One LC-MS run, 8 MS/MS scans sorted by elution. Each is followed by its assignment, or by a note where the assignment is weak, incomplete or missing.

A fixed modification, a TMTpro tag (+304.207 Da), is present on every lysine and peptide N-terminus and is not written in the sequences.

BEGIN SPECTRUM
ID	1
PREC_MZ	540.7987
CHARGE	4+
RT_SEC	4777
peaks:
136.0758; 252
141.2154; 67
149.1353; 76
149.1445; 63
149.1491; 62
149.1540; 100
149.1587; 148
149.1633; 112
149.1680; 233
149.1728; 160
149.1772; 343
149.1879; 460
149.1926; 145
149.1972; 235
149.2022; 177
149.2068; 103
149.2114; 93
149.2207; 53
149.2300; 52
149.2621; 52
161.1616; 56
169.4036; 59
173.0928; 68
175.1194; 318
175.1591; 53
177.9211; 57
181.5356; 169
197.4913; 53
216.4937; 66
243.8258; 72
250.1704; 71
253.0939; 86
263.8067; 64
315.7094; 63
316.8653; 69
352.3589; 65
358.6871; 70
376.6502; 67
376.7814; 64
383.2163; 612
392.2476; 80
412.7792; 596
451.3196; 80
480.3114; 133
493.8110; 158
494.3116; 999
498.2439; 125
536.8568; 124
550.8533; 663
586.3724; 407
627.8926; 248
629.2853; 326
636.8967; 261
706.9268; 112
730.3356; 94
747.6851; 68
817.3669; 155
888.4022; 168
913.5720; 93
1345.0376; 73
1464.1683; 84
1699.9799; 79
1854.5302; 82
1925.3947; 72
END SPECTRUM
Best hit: SKYLATASTMDHAR, 99%
Theoretical neutral mass: 2159.1654 Da; Bond coverage: 12 of 13
Peaks accounted for: 136.0758 -> imm. Y, 173.0928 -> int(AT), 175.1194 -> y1+, 253.0939 -> int(DH), 383.2163 -> y3+, 392.2476 -> b1+, 412.7792 -> b2++, 494.3116 -> b3++, 498.2439 -> y4+, 550.8533 -> b4++, 586.3724 -> b5++, 627.8926 -> b6-H2O++, 629.2853 -> y5+, 636.8967 -> b6++, 706.9268 -> b8-H2O++, 730.3356 -> y6+, 817.3669 -> y7+, 888.4022 -> y8+

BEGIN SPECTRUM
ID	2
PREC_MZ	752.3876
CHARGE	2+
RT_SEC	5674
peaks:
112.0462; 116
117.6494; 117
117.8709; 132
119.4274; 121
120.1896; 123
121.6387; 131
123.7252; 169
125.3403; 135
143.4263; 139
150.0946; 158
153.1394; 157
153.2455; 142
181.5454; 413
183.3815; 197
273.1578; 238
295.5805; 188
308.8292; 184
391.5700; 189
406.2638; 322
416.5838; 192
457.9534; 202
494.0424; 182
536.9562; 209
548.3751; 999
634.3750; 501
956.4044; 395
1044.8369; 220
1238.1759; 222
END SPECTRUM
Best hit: M[+15.9949]EDEMPK, 45% or MEDEM[+15.9949]PK, 15%
Same sequence; the site is what is uncertain.
Peaks accounted for for the first candidate: 548.3751 -> y2+, 956.4044 -> b5+

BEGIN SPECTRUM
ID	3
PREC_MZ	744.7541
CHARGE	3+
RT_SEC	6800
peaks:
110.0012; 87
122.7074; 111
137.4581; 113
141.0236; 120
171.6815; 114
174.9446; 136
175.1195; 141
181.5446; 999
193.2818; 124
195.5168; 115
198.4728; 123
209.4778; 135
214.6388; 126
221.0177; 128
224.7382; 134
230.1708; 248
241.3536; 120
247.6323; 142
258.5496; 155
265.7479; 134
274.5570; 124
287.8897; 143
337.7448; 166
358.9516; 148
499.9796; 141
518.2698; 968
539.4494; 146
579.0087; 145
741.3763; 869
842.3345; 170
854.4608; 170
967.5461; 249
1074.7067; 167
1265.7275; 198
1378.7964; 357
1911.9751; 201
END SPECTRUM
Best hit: GTYDILVTKDNQTR, 90%
Theoretical neutral mass: 2231.2407 Da; Bond coverage: 5 of 13
Peaks accounted for: 175.1195 -> y1+, 518.2698 -> y4+, 741.3763 -> b4+, 854.4608 -> b5+, 967.5461 -> b6+, 1265.7275 -> y8+, 1378.7964 -> y9+

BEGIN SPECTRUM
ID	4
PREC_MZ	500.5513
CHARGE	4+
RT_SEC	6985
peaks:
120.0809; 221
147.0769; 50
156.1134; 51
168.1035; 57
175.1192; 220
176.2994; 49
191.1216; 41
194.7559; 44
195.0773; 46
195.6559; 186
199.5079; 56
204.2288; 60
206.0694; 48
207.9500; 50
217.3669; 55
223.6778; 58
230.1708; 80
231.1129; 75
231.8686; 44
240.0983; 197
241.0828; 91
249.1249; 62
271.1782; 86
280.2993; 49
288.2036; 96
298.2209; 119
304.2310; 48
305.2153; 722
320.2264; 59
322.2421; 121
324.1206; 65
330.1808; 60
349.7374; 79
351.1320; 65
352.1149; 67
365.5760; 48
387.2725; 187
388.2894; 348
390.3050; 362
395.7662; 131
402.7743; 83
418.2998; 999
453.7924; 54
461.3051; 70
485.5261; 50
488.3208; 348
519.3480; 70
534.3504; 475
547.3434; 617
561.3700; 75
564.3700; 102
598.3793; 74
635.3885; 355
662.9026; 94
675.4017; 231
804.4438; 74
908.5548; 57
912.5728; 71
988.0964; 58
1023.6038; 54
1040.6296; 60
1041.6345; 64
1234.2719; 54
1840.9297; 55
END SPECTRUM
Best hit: IEQEQKFTVIR, 99%
Theoretical neutral mass: 1998.1759 Da; Bond coverage: 10 of 10
Peaks accounted for: 120.0809 -> imm. F, 175.1192 -> y1+, 231.1129 -> int(FT-H2O), 249.1249 -> int(FT), 271.1782 -> y2-NH3+, 288.2036 -> y2+, 305.2153 -> cleaved tag, 387.2725 -> y3+, 390.3050 -> a1+, 418.2998 -> b1+, 488.3208 -> y4+, 519.3480 -> a2+, 534.3504 -> y6++, 547.3434 -> b2+, 561.3700 -> int(QK), 598.3793 -> y7++, 635.3885 -> y5+, 662.9026 -> y8++, 675.4017 -> b3+, 804.4438 -> b4+

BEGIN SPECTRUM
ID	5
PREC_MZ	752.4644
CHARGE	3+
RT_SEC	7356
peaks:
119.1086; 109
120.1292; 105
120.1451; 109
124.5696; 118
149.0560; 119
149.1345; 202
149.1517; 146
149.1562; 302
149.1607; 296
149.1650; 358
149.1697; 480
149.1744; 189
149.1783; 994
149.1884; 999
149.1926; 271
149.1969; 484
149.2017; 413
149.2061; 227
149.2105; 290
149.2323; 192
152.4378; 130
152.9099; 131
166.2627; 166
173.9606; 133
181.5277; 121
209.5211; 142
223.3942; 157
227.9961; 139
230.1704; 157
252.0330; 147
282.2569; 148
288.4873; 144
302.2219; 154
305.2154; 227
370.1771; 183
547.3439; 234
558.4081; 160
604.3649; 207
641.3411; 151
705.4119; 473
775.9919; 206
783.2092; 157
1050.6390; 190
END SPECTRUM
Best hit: IEGTPLETVQKK, 90%
Theoretical neutral mass: 2254.3718 Da; Bond coverage: 3 of 11
Peaks accounted for: 305.2154 -> cleaved tag, 547.3439 -> b2+, 604.3649 -> b3+, 705.4119 -> b4+, 775.9919 -> y8++

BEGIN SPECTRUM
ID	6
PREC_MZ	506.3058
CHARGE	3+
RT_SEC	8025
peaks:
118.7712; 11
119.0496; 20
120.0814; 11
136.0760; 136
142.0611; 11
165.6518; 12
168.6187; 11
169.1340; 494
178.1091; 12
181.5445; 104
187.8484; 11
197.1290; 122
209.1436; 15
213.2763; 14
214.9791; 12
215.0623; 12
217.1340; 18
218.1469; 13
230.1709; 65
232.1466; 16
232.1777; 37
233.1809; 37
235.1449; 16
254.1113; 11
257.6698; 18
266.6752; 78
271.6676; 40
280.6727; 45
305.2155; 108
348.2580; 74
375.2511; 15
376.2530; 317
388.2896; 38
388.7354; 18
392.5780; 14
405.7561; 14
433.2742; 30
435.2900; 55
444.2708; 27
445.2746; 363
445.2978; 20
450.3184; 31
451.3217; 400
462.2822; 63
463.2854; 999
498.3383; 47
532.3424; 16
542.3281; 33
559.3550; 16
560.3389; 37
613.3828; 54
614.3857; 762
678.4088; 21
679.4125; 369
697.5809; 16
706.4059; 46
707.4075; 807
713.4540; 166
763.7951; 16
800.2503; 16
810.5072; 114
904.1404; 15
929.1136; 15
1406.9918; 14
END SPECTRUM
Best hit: ASPFPVYK, 99%
Theoretical neutral mass: 1515.8946 Da; Bond coverage: 7 of 7
Peaks accounted for: 120.0814 -> imm. F, 136.0760 -> imm. Y, 169.1340 -> int(PV-CO), 197.1290 -> int(PV), 305.2155 -> cleaved tag, 348.2580 -> a1+, 376.2530 -> b1+, 405.7561 -> y4++, 435.2900 -> a2+, 445.2746 -> b2-H2O+, 451.3217 -> y1+, 463.2854 -> b2+, 532.3424 -> a3+, 542.3281 -> b3-H2O+, 560.3389 -> b3+, 614.3857 -> y2+, 679.4125 -> a4+, 707.4075 -> b4+, 713.4540 -> y3+, 810.5072 -> y4+

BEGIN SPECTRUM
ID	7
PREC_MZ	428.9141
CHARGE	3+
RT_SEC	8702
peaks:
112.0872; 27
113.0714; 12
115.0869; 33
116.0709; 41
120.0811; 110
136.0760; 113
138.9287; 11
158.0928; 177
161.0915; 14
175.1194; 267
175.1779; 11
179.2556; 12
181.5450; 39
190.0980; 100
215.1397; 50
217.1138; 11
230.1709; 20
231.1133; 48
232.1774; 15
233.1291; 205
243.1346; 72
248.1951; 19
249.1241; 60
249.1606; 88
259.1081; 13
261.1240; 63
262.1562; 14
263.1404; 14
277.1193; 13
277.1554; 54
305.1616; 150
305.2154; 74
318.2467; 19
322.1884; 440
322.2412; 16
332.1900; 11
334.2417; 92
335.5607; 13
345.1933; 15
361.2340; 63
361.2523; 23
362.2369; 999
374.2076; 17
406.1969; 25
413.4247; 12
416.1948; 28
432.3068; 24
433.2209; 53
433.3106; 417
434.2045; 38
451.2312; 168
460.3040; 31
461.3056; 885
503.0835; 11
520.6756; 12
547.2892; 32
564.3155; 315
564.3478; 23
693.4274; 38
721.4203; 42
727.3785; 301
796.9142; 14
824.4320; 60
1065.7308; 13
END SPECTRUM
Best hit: GVPYLEFR, 99%
Theoretical neutral mass: 1283.7199 Da; Bond coverage: 7 of 7
Peaks accounted for: 112.0872 -> imm. R-NH3, 120.0811 -> imm. F, 136.0760 -> imm. Y, 158.0928 -> y1-NH3+, 175.1194 -> y1+, 215.1397 -> int(LE-CO), 217.1138 -> y3-H2O++, 233.1291 -> int(PY-CO), 243.1346 -> int(LE), 249.1241 -> int(EF-CO), 249.1606 -> int(YL-CO), 259.1081 -> int(EF-H2O), 261.1240 -> int(PY), 277.1193 -> int(EF), 277.1554 -> int(YL), 305.1616 -> y2-NH3+, 305.2154 -> cleaved tag, 322.1884 -> y2+, 334.2417 -> a1+, 362.2369 -> b1+, 374.2076 -> int(PYL), 406.1969 -> int(YLE), 433.2209 -> y3-H2O+, 433.3106 -> a2+, 434.2045 -> y3-NH3+, 451.2312 -> y3+, 461.3056 -> b2+, 547.2892 -> y4-NH3+, 564.3155 -> y4+, 693.4274 -> a4+, 721.4203 -> b4+, 727.3785 -> y5+, 824.4320 -> y6+

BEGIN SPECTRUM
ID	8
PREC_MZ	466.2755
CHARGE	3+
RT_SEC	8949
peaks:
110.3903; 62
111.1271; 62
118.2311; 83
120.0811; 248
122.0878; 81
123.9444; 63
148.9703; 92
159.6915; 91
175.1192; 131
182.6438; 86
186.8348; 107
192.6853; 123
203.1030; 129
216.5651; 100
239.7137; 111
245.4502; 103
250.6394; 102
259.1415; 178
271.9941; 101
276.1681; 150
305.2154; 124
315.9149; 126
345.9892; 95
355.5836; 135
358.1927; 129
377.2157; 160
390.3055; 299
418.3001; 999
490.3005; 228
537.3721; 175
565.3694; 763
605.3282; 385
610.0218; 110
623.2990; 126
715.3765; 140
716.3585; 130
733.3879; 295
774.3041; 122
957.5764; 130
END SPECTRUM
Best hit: LFVQDLTTR, 99%
Theoretical neutral mass: 1395.8047 Da; Bond coverage: 8 of 8
Peaks accounted for: 120.0811 -> imm. F, 175.1192 -> y1+, 203.1030 -> int(TT), 259.1415 -> y2-NH3+, 276.1681 -> y2+, 305.2154 -> cleaved tag, 358.1927 -> y6-H2O++, 377.2157 -> y3+, 390.3055 -> a1+, 418.3001 -> b1+, 490.3005 -> y4+, 537.3721 -> a2+, 565.3694 -> b2+, 605.3282 -> y5+, 715.3765 -> y6-H2O+, 716.3585 -> y6-NH3+, 733.3879 -> y6+

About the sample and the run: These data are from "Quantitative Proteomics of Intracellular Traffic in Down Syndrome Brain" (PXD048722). The sample was taken from Mus musculus. Experimental condition: strain: Ts65Dn x B6C3F1 offspring; material: cerebral cortex synaptic fraction; extract: Triton-insoluble synaptic fraction. Protease for the digest: trypsin. Run on Orbitrap Fusion.